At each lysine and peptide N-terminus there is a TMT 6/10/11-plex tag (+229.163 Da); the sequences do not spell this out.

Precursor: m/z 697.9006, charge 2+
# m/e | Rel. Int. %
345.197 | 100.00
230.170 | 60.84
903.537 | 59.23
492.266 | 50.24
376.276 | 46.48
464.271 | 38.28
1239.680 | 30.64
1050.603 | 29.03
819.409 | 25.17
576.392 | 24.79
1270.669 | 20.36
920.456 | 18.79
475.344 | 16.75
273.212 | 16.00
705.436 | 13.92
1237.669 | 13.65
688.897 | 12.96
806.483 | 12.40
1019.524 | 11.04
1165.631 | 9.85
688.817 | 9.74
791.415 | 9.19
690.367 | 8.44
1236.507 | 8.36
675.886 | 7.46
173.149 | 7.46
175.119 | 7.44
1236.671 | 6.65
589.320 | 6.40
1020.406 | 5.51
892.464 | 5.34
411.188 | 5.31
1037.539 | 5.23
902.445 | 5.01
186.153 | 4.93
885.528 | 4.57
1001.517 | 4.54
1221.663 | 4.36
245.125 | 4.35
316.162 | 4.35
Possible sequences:
#1 DFPTETVK 99%
Elemental formula: C58[13C]8H105N11[15N]2O19
Calculated monoisotopic mass: 1393.7859 Da
Precursor error: +0.6 ppm
Cleavages seen: 7 of 7
Matched peaks: 376.276: y1 | 475.344: y2 | 576.392: y3 | 705.436: y4 | 806.483: y5 | 903.537: y6 | 1050.603: y7 | 345.197: b1 | 492.266: b2 | 589.320: b3 | 690.367: b4 | 819.409: b5 | 920.456: b6 | 1019.524: b7 | 885.528: y6-H2O | 902.445: b6-H2O | 1001.517: b7-H2O | 464.271: a2 | 791.415: a5 | 892.464: a6 | 688.897: parent-H2O^2 | 230.170: tag ion

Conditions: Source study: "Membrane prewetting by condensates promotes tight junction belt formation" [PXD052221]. Organism(s): Canis lupus familiaris. Conditions of this sample: strain: MDCK-II. Cleaved with trypsin. The instrument used was Orbitrap Fusion Lumos.